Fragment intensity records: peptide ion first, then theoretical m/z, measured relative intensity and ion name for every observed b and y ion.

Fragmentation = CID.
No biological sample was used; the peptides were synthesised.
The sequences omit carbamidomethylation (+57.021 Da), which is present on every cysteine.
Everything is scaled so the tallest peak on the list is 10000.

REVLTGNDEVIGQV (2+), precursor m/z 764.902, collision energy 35
<peaks>
246.145|200 [y(2)]
286.151|600 [b(2)]
303.166|1200 [y(3)]
385.219|500 [b(3)]
416.250|1600 [y(4)]
498.303|1200 [b(4)]
515.319|500 [y(5)]
557.280|1600 [b(10)^2]
599.351|1500 [b(5)]
613.822|2300 [b(11)^2]
642.333|1300 [b(12)^2]
644.361|500 [y(6)]
656.373|600 [b(6)]
706.362|10000 [b(13)^2]
770.416|100 [b(7)]
885.442|400 [b(8)]
930.453|700 [y(9)]
1014.485|1100 [b(9)]
1031.500|1000 [y(10)]
1113.553|5698 [b(10)]
1144.584|600 [y(11)]
1226.638|6099 [b(11)]
1243.653|100 [y(12)]
1283.659|1100 [b(12)]
</peaks>

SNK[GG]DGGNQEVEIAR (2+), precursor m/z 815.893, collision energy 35
<peaks>
246.156|1400 [y(2)]
359.240|2700 [y(3)]
444.220|2400 [b(3)]
488.283|8701 [y(4)]
522.721|200 [b(9)^2]
559.247|3301 [b(4)]
572.255|100 [b(10)^2]
587.351|4500 [y(5)]
594.286|200 [y(11)^2]
616.269|700 [b(5)]
636.776|200 [b(11)^2]
673.290|700 [b(6)]
693.318|200 [b(12)^2]
715.355|8501 [y(12)^2]
716.394|5698 [y(6)]
728.837|300 [b(13)^2]
772.377|1400 [y(13)^2]
787.333|2800 [b(7)]
844.452|3201 [y(7)]
915.391|1300 [b(8)]
958.495|2300 [y(8)]
1015.517|2600 [y(9)]
1044.434|1300 [b(9)]
1072.538|10000 [y(10)]
1143.503|4700 [b(10)]
1187.565|7500 [y(11)]
1272.545|2000 [b(11)]
1385.629|2400 [b(12)]
1429.703|200 [y(12)]
1456.666|1700 [b(13)]
</peaks>

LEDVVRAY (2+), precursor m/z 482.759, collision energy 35
<peaks>
182.081|2100 [y(1)]
243.134|3701 [b(2)]
253.118|900 [y(2)]
356.703|200 [b(6)^2]
358.161|2200 [b(3)]
392.222|3799 [b(7)^2]
409.219|2000 [y(3)]
426.217|300 [y(7)^2]
457.229|1899 [b(4)]
508.288|3701 [y(4)]
556.298|600 [b(5)]
607.356|1300 [y(5)]
712.399|1200 [b(6)]
722.383|10000 [y(6)]
783.436|2500 [b(7)]
851.426|500 [y(7)]
</peaks>

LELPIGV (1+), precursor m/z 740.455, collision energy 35
<peaks>
288.192|200 [y(3)]
356.218|100 [b(3)]
385.245|10000 [y(4)]
453.271|700 [b(4)]
498.329|2900 [y(5)]
566.355|2100 [b(5)]
623.376|2300 [b(6)]
627.371|100 [y(6)]
</peaks>